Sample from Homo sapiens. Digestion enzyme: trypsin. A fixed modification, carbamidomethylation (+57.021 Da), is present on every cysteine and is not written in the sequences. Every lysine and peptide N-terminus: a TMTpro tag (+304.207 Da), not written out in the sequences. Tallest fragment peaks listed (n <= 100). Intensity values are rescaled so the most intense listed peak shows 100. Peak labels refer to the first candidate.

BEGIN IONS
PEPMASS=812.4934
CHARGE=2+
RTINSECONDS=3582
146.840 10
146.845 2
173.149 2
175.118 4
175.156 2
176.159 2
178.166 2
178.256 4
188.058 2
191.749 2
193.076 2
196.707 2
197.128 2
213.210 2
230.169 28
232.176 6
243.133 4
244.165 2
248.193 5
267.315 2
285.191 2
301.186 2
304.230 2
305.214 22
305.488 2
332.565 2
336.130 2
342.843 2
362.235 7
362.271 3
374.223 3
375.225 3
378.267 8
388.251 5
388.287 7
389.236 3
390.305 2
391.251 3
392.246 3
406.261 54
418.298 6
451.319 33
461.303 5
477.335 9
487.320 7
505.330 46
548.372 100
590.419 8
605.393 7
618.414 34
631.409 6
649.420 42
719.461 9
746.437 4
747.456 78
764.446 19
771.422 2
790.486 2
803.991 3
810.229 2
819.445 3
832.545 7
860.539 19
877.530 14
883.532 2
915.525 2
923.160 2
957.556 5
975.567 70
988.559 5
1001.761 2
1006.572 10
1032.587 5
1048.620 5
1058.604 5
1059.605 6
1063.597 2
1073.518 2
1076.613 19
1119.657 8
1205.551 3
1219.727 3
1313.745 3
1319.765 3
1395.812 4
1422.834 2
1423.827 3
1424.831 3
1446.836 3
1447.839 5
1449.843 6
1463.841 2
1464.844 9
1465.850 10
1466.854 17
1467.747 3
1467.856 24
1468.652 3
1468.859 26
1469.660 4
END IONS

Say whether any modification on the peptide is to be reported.
No, none to report.

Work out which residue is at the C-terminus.
Lysine (K).

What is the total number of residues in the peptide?
9 residues.

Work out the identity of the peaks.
{"y1 +K": 451.319, "y2 +P": 548.372, "y3 +T": 649.420, "y4 +D": 764.446, "y5 +I": 877.530, "y6 +E": 1006.572, "y7 +L": 1119.657, "b1 +T": 406.261, "b2 +V": 505.330, "b3 +L": 618.414, "b4 +E": 747.456, "b5 +I": 860.539, "b6 +D": 975.567, "b7 +T": 1076.613, "y3-H2O": 631.409, "y4-H2O": 746.437, "y6-H2O": 988.559, "b2-H2O": 487.320, "b6-H2O": 957.556, "b7-H2O": 1058.604, "a1": 378.267, "a2": 477.335, "a3": 590.419, "a4": 719.461, "a5": 832.545, "a7": 1048.620, "int LE": 243.133, "tag ion": 305.214, "b7-H2O M+1": 1059.605}

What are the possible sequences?
TVLEIDTPK (secure, 99%)